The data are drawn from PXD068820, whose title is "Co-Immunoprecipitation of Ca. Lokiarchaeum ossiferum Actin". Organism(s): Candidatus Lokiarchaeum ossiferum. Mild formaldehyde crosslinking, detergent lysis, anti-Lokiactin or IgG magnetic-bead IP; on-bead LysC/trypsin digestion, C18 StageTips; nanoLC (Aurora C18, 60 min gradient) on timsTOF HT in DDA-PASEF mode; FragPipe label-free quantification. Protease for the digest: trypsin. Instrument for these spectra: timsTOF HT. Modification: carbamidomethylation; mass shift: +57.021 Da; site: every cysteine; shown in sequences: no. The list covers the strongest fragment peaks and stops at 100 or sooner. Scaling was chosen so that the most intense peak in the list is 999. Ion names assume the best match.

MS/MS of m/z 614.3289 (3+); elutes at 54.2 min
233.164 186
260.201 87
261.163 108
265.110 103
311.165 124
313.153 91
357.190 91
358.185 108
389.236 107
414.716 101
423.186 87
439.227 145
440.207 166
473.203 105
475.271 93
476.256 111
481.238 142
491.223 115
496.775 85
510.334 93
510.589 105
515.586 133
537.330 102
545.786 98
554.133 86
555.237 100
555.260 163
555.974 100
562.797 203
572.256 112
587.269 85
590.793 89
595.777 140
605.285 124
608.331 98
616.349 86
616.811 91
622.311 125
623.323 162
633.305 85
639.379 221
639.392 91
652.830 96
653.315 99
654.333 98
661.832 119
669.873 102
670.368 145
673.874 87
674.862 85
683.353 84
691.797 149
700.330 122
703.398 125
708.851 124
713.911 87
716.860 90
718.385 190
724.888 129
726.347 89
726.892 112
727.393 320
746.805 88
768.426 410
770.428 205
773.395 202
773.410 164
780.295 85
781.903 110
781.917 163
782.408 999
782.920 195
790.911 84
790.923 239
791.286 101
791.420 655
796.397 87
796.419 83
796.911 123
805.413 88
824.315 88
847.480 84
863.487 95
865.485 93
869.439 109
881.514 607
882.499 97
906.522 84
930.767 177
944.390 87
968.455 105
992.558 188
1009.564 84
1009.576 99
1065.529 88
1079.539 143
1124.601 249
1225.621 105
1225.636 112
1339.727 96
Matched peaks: a(2) 233.164, y(2) 260.201, b(2) 261.163, y(8)-17^2+ 496.775, y(4) 510.334, y(9)^2+ 562.797, prec-18^3+ 608.331, b(5) 616.349, y(5) 639.379, y(11)^2+ 669.873, y(12)-17^2+ 718.385, b(12)-17^2+ 726.347, y(12)^2+ 726.892, y(6) 768.426, y(13)-18^2+ 781.917, b(13)-18^2+ 782.408, y(13)^2+ 790.923, y(7)-18 863.487, y(7) 881.514, y(8)-17 992.558, y(8) 1009.564, y(9) 1124.601, y(10) 1225.636
Suggested sequence: FIQNLTDQLEEHLIK
Estimated confidence: confident
Elemental formula: C83H133N21O26
Monoisotopic mass: 1839.9731 Da
Matched intensity: 34%
Backbone bonds with an ion: 11 of 14
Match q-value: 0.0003
Protein match: Uncharacterized protein (NEF87_002841, A0ABY6HSR5)
Location: 138-152
Organism: Candidatus Lokiarchaeum
Observed mass: 1839.965 Da